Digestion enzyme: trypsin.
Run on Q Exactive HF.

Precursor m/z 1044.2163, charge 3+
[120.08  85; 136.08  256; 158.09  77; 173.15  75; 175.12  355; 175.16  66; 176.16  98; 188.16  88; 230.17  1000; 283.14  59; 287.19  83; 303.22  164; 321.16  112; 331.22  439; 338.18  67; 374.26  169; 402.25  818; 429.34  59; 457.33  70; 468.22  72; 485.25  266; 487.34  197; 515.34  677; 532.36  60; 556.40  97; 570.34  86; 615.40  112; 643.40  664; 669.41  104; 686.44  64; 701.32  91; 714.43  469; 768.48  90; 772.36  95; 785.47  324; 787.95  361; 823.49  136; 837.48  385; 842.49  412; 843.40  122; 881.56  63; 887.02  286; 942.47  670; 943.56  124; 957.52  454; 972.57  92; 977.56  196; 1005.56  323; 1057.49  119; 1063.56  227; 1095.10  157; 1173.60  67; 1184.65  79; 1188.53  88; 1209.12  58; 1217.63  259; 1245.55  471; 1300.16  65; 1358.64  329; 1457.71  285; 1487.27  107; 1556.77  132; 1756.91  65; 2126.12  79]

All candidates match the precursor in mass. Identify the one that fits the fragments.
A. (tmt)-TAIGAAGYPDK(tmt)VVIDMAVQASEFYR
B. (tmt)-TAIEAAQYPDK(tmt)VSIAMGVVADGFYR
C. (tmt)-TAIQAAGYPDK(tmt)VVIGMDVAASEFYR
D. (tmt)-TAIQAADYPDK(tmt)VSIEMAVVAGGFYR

Answer: C, (tmt)-TAIQAAGYPDK(tmt)VVIGMDVAASEFYR. Match counts for b and y ions: 11 for A, 6 for B, 32 for C and 12 for D.

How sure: firm, 99%
Marked peaks:
* 175.12 = y(1)
* 338.18 = y(2)
* 485.25 = y(3)
* 701.32 = y(5)
* 772.36 = y(6)
* 843.40 = y(7)
* 942.47 = y(8)
* 1057.49 = y(9)
* 1188.53 = y(10)
* 1245.55 = y(11)
* 1358.64 = y(12)
* 1457.71 = y(13)
* 1556.77 = y(14)
* 957.52 = y(15)++
* 2126.12 = y(17)
* 1063.56 = y(17)++
* 1173.60 = y(19)++
* 1209.12 = y(20)++
* 331.22 = b(1)
* 402.25 = b(2)
* 515.34 = b(3)
* 643.40 = b(4)
* 714.43 = b(5)
* 785.47 = b(6)
* 842.49 = b(7)
* 1005.56 = b(8)
* 1217.63 = b(10)
* 787.95 = b(11)++
* 837.48 = b(12)++
* 887.02 = b(13)++
* 943.56 = b(14)++
* 1095.10 = b(17)++
* 158.09 = y(1)-NH3
* 321.16 = y(2)-NH3
* 468.22 = y(3)-NH3
* 1300.16 = y(22)-NH3++
* 303.22 = a(1)
* 374.26 = a(2)
* 487.34 = a(3)
* 615.40 = a(4)
* 686.44 = a(5)
* 977.56 = a(8)
* 429.34 = int K(tmt)V-CO
* 457.33 = int K(tmt)V
* 556.40 = int K(tmt)VV
* 570.34 = int PDK(tmt)
* 669.41 = int PDK(tmt)V
* 768.48 = int PDK(tmt)VV
* 881.56 = int PDK(tmt)VVI
* 120.08 = immonium F
* 136.08 = immonium Y
* 230.17 = intact tag